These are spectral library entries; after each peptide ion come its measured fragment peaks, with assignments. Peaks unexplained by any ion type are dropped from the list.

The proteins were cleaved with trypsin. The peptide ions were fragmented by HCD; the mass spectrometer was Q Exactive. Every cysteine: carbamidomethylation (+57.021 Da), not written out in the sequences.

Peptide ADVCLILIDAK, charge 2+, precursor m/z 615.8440
86.097 999 immonium L/I
218.150 719 y2
129.102 614 y1-H2O
672.428 592 y6
333.176 548 y3
785.512 540 y7
559.345 498 y5
133.043 488 immonium C(cam)
945.543 466 y8
187.071 465 b2
201.123 407 y2-NH3
147.113 402 y1
446.261 368 y4
387.206 350 internal CLI
274.122 335 internal CL
227.175 321 internal LI
260.106 278 internal VC
246.127 274 internal CL-CO
286.139 255 b3
159.076 244 a2
199.180 197 internal LI-CO
130.086 195 y1-NH3
200.139 190 y2-H2O
500.290 166 internal CLIL
413.239 139 internal LIDA
342.202 136 internal LID
340.259 128 internal LIL
373.190 125 internal VCL
559.254 116 b5
Conf.: almost certain